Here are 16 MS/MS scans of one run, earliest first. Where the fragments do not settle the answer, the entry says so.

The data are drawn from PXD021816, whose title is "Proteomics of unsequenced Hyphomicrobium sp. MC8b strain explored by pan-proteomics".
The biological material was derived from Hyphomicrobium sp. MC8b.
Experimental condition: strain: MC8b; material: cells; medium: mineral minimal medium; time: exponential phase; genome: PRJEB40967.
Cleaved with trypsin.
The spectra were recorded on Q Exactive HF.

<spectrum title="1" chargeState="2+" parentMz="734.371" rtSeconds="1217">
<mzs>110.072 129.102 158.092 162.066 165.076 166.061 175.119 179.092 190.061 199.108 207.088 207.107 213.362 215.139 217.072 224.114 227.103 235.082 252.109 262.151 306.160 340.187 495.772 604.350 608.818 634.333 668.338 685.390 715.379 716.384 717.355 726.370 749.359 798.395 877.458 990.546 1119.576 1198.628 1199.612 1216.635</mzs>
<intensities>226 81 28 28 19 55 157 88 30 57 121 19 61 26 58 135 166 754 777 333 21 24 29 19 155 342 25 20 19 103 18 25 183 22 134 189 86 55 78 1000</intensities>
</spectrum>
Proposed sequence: NHPELKDSQIMR, firm
Ion assignments:
- y10, 1216.635
- b2, 252.109
- b2-NH3, 235.082
- y5, 634.333
- H immonium, 110.072
- y8, 990.546
- y6, 749.359
- int(PE), 227.103
- y1, 175.119
- y10^2, 608.818
- a2, 224.114
- y7, 877.458
- y9, 1119.576
- y10-NH3, 1199.612
- int(PE-CO), 199.108
- y10-H2O, 1198.628
- y8^2, 495.772
- y1-NH3, 158.092
- y11-H2O^2, 668.338
- int(PEL), 340.187
- y2, 306.160

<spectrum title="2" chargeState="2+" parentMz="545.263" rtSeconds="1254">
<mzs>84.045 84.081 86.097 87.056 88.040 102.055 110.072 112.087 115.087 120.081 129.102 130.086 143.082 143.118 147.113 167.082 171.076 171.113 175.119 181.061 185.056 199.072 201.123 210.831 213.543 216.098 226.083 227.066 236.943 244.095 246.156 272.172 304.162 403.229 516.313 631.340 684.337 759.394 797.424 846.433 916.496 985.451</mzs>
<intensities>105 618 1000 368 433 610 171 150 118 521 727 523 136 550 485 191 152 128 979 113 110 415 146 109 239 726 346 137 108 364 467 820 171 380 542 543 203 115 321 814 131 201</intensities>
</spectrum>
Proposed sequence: NESQDLVER, firm
Ion assignments:
- L/I immonium, 86.097
- y1, 175.119
- y7, 846.433
- a2, 216.098
- E immonium, 102.055
- y5, 631.340
- y4, 516.313
- D immonium, 88.040
- y3, 403.229
- a1, 87.056
- b2, 244.095
- b2-H2O, 226.083
- y2, 304.162
- R-NH3 immonium, 112.087
- b2-NH3, 227.066
- y6, 759.394
- E-H2O immonium, 84.045

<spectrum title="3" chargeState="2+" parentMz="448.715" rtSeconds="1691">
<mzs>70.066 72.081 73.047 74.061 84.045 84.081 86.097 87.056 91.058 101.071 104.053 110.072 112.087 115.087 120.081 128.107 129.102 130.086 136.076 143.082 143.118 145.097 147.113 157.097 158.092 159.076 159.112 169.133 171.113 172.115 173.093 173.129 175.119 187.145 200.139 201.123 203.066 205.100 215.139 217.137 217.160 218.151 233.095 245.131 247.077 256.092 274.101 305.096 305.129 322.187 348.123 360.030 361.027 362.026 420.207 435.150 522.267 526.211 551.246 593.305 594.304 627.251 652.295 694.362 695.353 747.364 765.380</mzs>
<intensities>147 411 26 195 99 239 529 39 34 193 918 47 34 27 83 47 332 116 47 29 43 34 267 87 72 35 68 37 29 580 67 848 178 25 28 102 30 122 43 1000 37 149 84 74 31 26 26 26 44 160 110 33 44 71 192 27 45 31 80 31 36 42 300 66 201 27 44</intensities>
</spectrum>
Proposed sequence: MLTMDSAK, firm
Ion assignments:
- a2, 217.137
- M immonium, 104.053
- L/I immonium, 86.097
- y1-H2O, 129.102
- y6, 652.295
- y1, 147.113
- K-NH3 immonium, 84.081
- T immonium, 74.061
- y4, 420.207
- y2, 218.151
- int(TM-CO), 205.100
- y1-NH3, 130.086
- int(TMD), 348.123
- y2-NH3, 201.123
- int(TM), 233.095
- y5, 551.246
- b2, 245.131
- y7, 765.380
- int(LT), 215.139
- int(SA), 159.076
- int(DS), 203.066
- y2-H2O, 200.139
- y7-H2O, 747.364
- int(TMDS), 435.150
- int(DSA), 274.101
- int(DSA-H2O), 256.092
- int(LT-CO), 187.145

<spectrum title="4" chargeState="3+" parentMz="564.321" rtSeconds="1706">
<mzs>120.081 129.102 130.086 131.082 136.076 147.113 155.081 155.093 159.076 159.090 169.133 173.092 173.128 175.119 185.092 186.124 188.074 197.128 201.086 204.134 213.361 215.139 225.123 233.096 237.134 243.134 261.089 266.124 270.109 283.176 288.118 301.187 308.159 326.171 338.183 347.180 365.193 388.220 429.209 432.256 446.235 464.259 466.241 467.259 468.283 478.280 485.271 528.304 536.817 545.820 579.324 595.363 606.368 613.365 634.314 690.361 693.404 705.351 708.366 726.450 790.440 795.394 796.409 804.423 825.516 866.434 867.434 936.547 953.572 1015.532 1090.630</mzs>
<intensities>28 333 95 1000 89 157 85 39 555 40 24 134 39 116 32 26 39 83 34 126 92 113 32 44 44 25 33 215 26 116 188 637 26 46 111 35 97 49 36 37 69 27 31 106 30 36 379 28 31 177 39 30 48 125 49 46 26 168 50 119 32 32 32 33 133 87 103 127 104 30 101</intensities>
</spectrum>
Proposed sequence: SAELTVHQVLKPSPGK, firm
Ion assignments:
- a2, 131.082
- y3, 301.187
- b2, 159.076
- y5, 485.271
- y1-H2O, 129.102
- int(HQ), 266.124
- b3, 288.118
- y10^2, 545.820
- y1, 147.113
- int(AE-CO), 173.092
- y8, 825.516
- y9-NH3, 936.547
- y2, 204.134
- y6, 613.365
- y7, 726.450
- y3-H2O, 283.176
- int(LT), 215.139
- int(TVH), 338.183
- y5-H2O, 467.259
- y9, 953.572
- y10, 1090.630
- int(VHQ), 365.193
- y1-NH3, 130.086
- b8, 866.434
- int(PG), 155.081
- int(LT-H2O), 197.128
- y4, 388.220
- int(VH), 237.134
- int(HQVL), 478.280
- int(AE), 201.086
- int(PS), 185.092
- int(EL-H2O), 225.123
- y10-H2O^2, 536.817
- int(TVHQ), 466.241
- y9-H2O^2, 468.283
- int(VHQV), 464.259
- y2-H2O, 186.124
- b3-H2O, 270.109
- int(EL), 243.134

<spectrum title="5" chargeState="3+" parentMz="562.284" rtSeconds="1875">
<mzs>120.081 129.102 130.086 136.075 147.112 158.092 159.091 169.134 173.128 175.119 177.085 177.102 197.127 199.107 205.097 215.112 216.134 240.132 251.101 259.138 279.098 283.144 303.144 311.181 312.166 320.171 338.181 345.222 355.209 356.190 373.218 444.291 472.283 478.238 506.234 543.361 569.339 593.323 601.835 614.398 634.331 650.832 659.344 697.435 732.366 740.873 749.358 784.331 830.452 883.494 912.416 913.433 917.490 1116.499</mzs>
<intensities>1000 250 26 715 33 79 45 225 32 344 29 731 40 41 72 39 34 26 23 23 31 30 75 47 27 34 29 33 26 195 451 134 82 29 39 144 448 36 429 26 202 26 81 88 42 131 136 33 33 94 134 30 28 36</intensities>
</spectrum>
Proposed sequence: GFYDYRGEKPVPTR, firm
Ion assignments:
- F immonium, 120.081
- a2, 177.102
- Y immonium, 136.075
- y3, 373.218
- y5, 569.339
- y10^2, 601.835
- y1, 175.119
- int(PV-CO), 169.134
- y3-NH3, 356.190
- y12^2, 740.873
- y8, 883.494
- y6, 697.435
- y4, 472.283
- y11^2, 659.344
- y1-NH3, 158.092
- b2, 205.097
- y12-NH3^2, 732.366
- int(PT), 199.107
- int(PV), 197.127
- int(YRGE), 506.234
- b9, 1116.499
- y10-NH3^2, 593.323
- int(YR), 320.171
- b6-H2O, 784.331
- int(YD), 279.098
- y11-NH3^2, 650.832
- y3-H2O, 355.209
- y2-NH3, 259.138
- int(YD-CO), 251.101

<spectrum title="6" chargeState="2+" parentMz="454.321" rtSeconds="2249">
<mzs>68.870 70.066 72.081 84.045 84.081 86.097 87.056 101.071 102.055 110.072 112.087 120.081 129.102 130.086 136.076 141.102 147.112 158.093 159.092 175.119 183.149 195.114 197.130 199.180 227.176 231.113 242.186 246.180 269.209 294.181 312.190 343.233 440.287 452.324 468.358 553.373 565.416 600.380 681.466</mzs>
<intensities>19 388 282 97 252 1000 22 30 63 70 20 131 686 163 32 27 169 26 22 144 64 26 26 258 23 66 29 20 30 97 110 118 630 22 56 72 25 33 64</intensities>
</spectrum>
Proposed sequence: LLKLPPVK, firm
Ion assignments:
- L/I immonium, 86.097
- y1-H2O, 129.102
- y4, 440.287
- P immonium, 70.066
- V immonium, 72.081
- a2, 199.180
- K-NH3 immonium, 84.081
- y1, 147.112
- y1-NH3, 130.086
- y3, 343.233
- int(PPV), 294.181
- y5, 553.373
- y6, 681.466
- b4, 468.358
- int(LK), 242.186
- int(PP), 195.114
- int(PV), 197.130
- b5, 565.416
- b2, 227.176
- int(LKLP), 452.324
- y2, 246.180

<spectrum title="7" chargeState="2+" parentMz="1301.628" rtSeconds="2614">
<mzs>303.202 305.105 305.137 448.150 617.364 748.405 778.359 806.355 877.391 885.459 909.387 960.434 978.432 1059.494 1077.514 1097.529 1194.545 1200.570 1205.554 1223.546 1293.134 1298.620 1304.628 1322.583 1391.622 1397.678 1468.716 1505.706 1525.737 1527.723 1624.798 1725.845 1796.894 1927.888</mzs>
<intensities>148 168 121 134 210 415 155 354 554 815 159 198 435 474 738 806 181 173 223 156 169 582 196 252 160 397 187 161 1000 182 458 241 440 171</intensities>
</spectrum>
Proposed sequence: KVSAEC[Carbamidomethyl]MATVGAVSNPDHMNTVVGK, firm
Ion assignments:
- y15, 1525.737
- y8, 885.459
- y10, 1097.529
- b10, 1077.514
- y12, 1298.620
- b8, 877.391
- b10-H2O, 1059.494
- y16, 1624.798
- y18, 1796.894
- b9, 978.432
- y7, 748.405
- y13, 1397.678
- b7, 806.355
- y17, 1725.845
- b12, 1205.554
- y6, 617.364
- b9-H2O, 960.434
- b13, 1304.628
- y14, 1468.716
- y11-NH3, 1194.545
- precursor-NH3^2, 1293.134
- b15, 1505.706
- a7, 778.359
- y3, 303.202
- int(SAEC[Carbamidomethyl]), 448.150

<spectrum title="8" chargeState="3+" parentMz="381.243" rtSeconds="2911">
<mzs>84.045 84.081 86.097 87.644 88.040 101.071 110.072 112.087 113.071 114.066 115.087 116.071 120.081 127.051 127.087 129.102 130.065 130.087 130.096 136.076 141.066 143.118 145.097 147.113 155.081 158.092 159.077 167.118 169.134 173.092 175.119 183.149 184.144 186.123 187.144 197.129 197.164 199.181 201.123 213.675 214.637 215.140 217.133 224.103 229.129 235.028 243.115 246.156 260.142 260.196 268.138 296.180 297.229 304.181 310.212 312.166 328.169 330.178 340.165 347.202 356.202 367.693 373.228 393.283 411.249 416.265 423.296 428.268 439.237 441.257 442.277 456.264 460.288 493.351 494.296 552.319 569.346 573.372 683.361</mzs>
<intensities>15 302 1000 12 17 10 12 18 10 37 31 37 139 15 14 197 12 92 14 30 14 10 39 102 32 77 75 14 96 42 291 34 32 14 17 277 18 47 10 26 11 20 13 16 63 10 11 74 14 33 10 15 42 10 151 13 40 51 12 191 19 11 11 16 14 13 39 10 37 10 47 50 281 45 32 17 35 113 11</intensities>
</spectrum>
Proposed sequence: KMPVIILTAR, tentative; alternatively KMPVILLTAR, tentative
The sequence fits with Ile and with Leu.
Ion assignments, taking the likeliest candidate:
- L/I immonium, 86.097
- K-NH3 immonium, 84.081
- y1, 175.119
- y4, 460.288
- int(PV), 197.129
- y3, 347.202
- int(PVI), 310.212
- y5, 573.372
- int(PV-CO), 169.134
- y1-NH3, 158.092
- y2, 246.156
- y2-NH3, 229.129
- y3-NH3, 330.178
- b4, 456.264
- y4-H2O, 442.277
- int(TA), 173.092
- int(MPV), 328.169
- int(PVII), 423.296
- int(TA-CO), 145.097
- b4-NH3, 439.237
- b5, 569.346
- int(TA-H2O), 155.081
- int(LT), 215.140
- R-NH3 immonium, 112.087
- int(LT-CO), 187.144
- b5-NH3, 552.319
- b2, 260.142
- b3-NH3, 340.165
- b2-NH3, 243.115
- a4, 428.268

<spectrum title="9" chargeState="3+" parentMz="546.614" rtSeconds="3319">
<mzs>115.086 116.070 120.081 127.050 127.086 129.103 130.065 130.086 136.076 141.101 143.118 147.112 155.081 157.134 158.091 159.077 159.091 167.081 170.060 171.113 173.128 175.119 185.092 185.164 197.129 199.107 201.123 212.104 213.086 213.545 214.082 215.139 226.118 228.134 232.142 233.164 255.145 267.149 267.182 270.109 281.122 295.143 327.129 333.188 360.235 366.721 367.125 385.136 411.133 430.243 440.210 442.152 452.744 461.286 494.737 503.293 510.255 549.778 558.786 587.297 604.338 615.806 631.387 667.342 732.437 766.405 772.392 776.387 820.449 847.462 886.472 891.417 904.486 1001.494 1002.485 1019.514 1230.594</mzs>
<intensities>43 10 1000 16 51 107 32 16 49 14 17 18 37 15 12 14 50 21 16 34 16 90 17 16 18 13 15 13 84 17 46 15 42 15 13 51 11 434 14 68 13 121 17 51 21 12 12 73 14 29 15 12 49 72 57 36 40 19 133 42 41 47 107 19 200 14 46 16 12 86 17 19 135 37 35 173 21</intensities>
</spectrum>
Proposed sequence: FFIGGPDGDTGLTGRK, firm
Ion assignments:
- F immonium, 120.081
- a2, 267.149
- y7, 732.437
- y10, 1019.514
- y9, 904.486
- y11^2, 558.786
- b2, 295.143
- y6, 631.387
- y1-H2O, 129.103
- y8, 847.462
- int(PD), 213.086
- int(PDGD), 385.136
- y4, 461.286
- int(GPD), 270.109
- int(GP-CO), 127.086
- y9^2, 452.744
- y13^2, 615.806
- y12^2, 587.297
- y10^2, 510.255
- y10-H2O, 1001.494
- int(GP), 155.081
- y10-NH3, 1002.485
- int(IG), 171.113
- y13, 1230.594
- y3, 360.235
- y11-H2O^2, 549.778
- y1, 147.112
- int(LT-H2O), 197.129
- int(IG-CO), 143.118
- int(GGPD), 327.129
- int(PD-CO), 185.092
- y9-H2O, 886.472
- y1-NH3, 130.086
- int(LT), 215.139
- int(IGG), 228.134
- int(TG), 159.077
- int(GGP), 212.104
- y7^2, 366.721

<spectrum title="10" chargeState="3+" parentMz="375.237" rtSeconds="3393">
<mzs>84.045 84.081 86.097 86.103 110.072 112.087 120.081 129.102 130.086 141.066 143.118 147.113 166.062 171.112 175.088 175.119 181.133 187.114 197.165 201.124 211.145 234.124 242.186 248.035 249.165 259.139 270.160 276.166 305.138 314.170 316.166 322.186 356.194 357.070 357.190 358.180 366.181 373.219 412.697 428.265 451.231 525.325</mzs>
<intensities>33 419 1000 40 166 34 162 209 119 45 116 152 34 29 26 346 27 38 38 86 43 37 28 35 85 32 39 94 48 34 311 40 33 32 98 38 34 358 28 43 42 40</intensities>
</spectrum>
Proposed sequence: KIWPLLPTR, firm
Ion assignments:
- L/I immonium, 86.097
- K-NH3 immonium, 84.081
- y3, 373.219
- y1, 175.119
- y2, 276.166
- int(PL), 211.145
- b3, 428.265
- y3^2, 187.114
- R-NH3 immonium, 112.087
- y3-NH3, 356.194
- y2-NH3, 259.139
- b2, 242.186

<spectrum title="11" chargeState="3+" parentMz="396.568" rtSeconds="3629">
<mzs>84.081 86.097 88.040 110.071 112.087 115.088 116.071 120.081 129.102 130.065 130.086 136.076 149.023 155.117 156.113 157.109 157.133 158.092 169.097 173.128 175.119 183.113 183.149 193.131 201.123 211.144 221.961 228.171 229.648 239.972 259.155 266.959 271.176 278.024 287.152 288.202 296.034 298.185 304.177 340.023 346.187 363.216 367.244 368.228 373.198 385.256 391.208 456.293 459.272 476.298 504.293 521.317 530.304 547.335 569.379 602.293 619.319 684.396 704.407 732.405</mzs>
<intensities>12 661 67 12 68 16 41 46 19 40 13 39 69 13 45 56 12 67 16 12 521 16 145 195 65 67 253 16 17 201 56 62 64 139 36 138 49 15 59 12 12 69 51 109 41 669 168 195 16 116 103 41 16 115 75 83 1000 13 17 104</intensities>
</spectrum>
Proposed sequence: RFSIDLAPLR, good
Ion assignments:
- b5, 619.319
- y3, 385.256
- L/I immonium, 86.097
- y1, 175.119
- y3^2, 193.131
- y4, 456.293
- b3, 391.208
- int(PL-CO), 183.149
- y2, 288.202
- a4, 476.298
- y3-NH3, 368.228
- b6, 732.405
- b4, 504.293
- b5-NH3, 602.293
- y5, 569.379
- a3, 363.216
- R-NH3 immonium, 112.087
- D immonium, 88.040
- y1-NH3, 158.092
- int(PL), 211.144
- int(SI), 201.123
- y2-NH3, 271.176
- b2, 304.177
- y1-H2O, 157.109
- y3-H2O, 367.244
- F immonium, 120.081
- b3-H2O, 373.198
- b2-NH3, 287.152
- a6, 704.407
- int(SI-H2O), 183.113
- int(AP), 169.097
- y6, 684.396
- int(SI-CO), 173.128

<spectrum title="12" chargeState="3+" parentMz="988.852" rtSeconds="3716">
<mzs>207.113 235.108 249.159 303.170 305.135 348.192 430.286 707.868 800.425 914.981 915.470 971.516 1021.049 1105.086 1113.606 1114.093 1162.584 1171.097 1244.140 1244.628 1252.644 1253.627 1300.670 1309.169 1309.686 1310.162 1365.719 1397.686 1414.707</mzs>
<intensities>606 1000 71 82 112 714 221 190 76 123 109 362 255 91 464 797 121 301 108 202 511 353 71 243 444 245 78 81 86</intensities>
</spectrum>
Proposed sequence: AYIIYDGQVLTQGKPSEIISNEDVRR, good
Ion assignments:
- b2, 235.108
- b3, 348.192
- a2, 207.113
- y22^2, 1252.644
- y20^2, 1113.606
- y17^2, 971.516
- y21^2, 1171.097
- y18^2, 1021.049
- y23^2, 1309.169
- y3, 430.286
- y12^2, 707.868
- y16^2, 914.981
- y21-NH3^2, 1162.584
- y22-NH3^2, 1244.140
- y20-NH3^2, 1105.086
- y12, 1414.707
- y12-NH3, 1397.686
- b12, 1365.719
- y14^2, 800.425
- y11-NH3, 1300.670

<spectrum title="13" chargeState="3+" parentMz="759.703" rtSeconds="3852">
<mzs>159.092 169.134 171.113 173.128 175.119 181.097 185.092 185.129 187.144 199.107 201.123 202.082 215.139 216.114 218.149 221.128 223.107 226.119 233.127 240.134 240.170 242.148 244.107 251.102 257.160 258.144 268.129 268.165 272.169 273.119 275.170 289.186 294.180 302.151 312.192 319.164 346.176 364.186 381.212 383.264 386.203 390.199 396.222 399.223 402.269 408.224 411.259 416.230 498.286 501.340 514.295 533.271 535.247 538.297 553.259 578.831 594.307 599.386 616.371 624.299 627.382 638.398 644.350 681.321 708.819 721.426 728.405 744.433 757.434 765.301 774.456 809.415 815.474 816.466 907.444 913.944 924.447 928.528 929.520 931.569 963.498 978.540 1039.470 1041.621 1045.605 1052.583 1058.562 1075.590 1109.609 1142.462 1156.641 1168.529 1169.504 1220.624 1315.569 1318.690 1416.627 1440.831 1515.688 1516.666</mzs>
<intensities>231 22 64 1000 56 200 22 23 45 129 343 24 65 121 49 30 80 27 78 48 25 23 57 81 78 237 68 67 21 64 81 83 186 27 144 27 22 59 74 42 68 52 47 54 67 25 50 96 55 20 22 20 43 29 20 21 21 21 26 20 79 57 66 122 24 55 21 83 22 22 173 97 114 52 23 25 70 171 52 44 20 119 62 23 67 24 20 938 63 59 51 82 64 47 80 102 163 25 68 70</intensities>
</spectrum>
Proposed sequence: SLYSPTLVTFEDDKGAYDQK, firm
Ion assignments:
- a2, 173.128
- b2, 201.123
- y2-NH3, 258.144
- int(PTL-H2O), 294.180
- y12, 1416.627
- int(PTL), 312.192
- y6, 681.321
- y7, 809.415
- y10, 1168.529
- y2, 275.170
- y11, 1315.569
- y2-H2O, 257.160
- y8, 924.447
- y13, 1515.688
- y4-H2O^2, 268.129
- y9, 1039.470
- b3, 364.186
- int(SPTL), 399.223
- y3, 390.199
- int(PTLV), 411.259
- b11-H2O, 1220.624
- y4-H2O, 535.247
- y16^2, 913.944
- y12^2, 708.819
- b3-H2O, 346.176
- y4, 553.259
- y5, 624.299

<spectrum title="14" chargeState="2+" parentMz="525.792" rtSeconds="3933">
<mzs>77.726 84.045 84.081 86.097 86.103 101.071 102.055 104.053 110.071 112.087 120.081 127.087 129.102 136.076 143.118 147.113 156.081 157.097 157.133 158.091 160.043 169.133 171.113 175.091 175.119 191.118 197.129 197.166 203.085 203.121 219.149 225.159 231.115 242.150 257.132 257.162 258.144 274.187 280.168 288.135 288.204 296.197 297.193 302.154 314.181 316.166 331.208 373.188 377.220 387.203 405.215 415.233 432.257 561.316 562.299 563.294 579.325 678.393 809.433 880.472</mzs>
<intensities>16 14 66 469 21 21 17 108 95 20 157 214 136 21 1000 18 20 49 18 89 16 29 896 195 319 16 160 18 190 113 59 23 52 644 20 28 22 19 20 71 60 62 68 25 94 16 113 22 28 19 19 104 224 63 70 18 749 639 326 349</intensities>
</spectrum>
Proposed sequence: GLAMVFTGVR, firm
Ion assignments:
- a2, 143.118
- b2, 171.113
- y5, 579.325
- b3, 242.150
- y6, 678.393
- L/I immonium, 86.097
- y8, 880.472
- y7, 809.433
- y1, 175.119
- y4, 432.257
- int(AM-CO), 175.091
- int(AM), 203.085
- F immonium, 120.081
- int(GV-CO), 129.102
- int(MV-CO), 203.121
- y3, 331.208
- M immonium, 104.053
- y4-NH3, 415.233
- y3-NH3, 314.181
- y1-NH3, 158.091
- y5-NH3, 562.299
- y5-H2O, 561.316
- int(MV), 231.115
- int(GV), 157.097
- y2-NH3, 257.162
- int(AMV), 302.154
- b4, 373.188
- int(TGV), 258.144
- R-NH3 immonium, 112.087
- y7^2, 405.215
- y2, 274.187
- int(LAM), 316.166

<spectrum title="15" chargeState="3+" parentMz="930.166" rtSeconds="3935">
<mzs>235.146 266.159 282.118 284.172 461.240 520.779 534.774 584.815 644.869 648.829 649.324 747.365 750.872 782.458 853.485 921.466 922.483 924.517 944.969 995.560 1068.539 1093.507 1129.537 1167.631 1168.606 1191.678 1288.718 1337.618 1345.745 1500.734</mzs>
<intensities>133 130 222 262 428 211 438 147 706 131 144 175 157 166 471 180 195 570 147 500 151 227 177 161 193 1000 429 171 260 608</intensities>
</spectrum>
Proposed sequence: ALGGKLEDHFVEFGPPVAAASIAQVHK, good
Ion assignments:
- y12, 1191.678
- y13^2, 644.869
- b14, 1500.734
- y9, 924.517
- y10, 995.560
- y8, 853.485
- b10^2, 534.774
- y13, 1288.718
- b9^2, 461.240
- y2, 284.172
- y14, 1345.745
- b9, 921.466
- y7, 782.458
- b14^2, 750.872
- b10, 1068.539
- b12^2, 648.829
- y2-H2O, 266.159

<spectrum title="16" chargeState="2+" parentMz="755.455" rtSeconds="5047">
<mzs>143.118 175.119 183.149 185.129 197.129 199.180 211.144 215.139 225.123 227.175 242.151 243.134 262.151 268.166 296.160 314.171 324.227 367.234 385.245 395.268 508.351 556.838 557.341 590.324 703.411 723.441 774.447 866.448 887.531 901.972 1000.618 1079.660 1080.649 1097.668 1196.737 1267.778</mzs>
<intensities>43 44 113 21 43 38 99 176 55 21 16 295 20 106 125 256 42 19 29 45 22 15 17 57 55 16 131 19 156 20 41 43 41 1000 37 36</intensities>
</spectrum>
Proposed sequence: ELAVPIIALSQLSR, firm
Ion assignments:
- y10, 1097.668
- b2, 243.134
- b3, 314.171
- a2, 215.139
- y8, 887.531
- y7, 774.447
- b3-H2O, 296.160
- int(PI-CO), 183.149
- int(AVP), 268.166
- int(PI), 211.144
- y5, 590.324
- b2-H2O, 225.123
- y6, 703.411
- int(PIIA), 395.268
- y1, 175.119
- y10-H2O, 1079.660
- int(VP), 197.129
- int(PII), 324.227
- y10-NH3, 1080.649
- y9, 1000.618
- int(II-CO), 199.180
- y11, 1196.737
- y12, 1267.778
- int(IALS), 385.245
- int(PIIAL), 508.351
- int(LA), 185.129
- int(II), 227.175
- y2, 262.151
- int(QL), 242.151